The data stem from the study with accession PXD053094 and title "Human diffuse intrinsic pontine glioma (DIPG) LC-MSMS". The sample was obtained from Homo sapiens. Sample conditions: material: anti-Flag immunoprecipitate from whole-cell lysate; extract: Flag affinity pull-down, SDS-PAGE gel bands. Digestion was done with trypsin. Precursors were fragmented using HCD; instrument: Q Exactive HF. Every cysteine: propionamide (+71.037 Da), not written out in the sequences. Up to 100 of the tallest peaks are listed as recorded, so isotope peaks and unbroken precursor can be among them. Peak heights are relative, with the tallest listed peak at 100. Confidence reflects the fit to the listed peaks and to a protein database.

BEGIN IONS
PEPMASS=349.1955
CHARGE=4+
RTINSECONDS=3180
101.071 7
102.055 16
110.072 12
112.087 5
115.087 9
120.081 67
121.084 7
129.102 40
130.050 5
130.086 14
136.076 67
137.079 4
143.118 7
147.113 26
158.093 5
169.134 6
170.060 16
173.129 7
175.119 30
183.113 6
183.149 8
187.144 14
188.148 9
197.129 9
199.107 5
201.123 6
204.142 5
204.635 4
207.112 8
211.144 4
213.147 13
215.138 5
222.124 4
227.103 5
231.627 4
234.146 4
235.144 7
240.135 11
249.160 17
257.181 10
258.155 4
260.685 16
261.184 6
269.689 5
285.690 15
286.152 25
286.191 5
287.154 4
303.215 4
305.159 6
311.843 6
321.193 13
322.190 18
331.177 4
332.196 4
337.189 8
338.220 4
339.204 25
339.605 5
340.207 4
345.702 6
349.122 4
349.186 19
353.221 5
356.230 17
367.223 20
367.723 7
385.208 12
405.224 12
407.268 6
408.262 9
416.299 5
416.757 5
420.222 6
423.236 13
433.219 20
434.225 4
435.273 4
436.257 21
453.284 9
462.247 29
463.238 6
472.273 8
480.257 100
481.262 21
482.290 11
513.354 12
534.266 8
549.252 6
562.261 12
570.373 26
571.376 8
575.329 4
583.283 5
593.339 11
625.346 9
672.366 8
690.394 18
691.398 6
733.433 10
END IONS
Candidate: REFEVYGPIKR
P(correct): 99%
Peak identities: 102.055 = imm E, 112.087 = imm R-NH3, 120.081 = imm F, 121.084 = imm F 13C, 136.076 = imm Y, 137.079 = imm Y 13C, 158.093 = y1-NH3, 175.119 = y1, 257.181 = y4++, 258.155 = a2, 285.690 = y5++, 286.152 = b2, 286.191 = y5++ 13C, 287.154 = b2 13C, 303.215 = y2, 321.193 = y8+++, 367.223 = y6++, 367.723 = y6++ 13C, 405.224 = a3, 416.299 = y3, 416.757 = y7++, 433.219 = b3, 434.225 = b3 13C, 472.273 = y8-H2O++, 513.354 = y4, 534.266 = a4, 562.261 = b4, 570.373 = y5, 571.376 = y5 13C, 733.433 = y6